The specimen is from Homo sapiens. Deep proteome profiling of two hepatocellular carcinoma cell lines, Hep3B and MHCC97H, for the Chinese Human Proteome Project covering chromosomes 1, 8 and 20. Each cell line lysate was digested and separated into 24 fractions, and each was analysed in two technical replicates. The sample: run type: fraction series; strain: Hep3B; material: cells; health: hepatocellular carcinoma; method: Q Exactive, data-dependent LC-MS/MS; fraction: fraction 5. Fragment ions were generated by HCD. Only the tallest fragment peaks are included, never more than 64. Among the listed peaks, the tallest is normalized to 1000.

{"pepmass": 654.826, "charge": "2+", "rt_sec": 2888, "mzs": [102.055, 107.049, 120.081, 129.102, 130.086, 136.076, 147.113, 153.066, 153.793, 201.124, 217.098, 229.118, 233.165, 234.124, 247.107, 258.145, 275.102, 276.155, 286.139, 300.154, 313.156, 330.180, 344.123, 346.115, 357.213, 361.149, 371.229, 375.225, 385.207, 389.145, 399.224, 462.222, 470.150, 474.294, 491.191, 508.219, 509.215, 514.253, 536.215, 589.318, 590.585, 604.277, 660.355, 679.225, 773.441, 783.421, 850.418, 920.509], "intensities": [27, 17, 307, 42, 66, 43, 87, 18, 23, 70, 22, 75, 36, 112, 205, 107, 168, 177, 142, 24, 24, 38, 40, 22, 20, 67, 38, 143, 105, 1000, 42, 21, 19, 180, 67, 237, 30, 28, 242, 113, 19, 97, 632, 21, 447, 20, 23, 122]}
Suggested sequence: (-17.03)-QYNFIADVVEK (confidence 0.99)
Formula: C61H89N13O19 | Matched intensity: 87% | Backbone bonds with an ion: 9 of 10 | Order taken from the database: Q1-Y2
Peak identities: y1 at 147.11; y2 at 276.16; y3 at 375.23; y4 at 474.29; y5 at 589.32; y6 at 660.36; y7 at 773.44; y8 at 920.51; b2 at 275.10; b3 at 389.15; b4 at 536.22; y1-H2O at 129.10; y1-NH3 at 130.09; y2-H2O at 258.15; y3-H2O at 357.21; a2 at 247.11; a3 at 361.15; a4 at 508.22; int. VE-CO at 201.12; int. VE at 229.12; int. ADV at 286.14; int. IAD at 300.15; int. ADVV at 385.21; int. IADV at 399.22; E immonium at 102.06; F immonium at 120.08; Y immonium at 136.08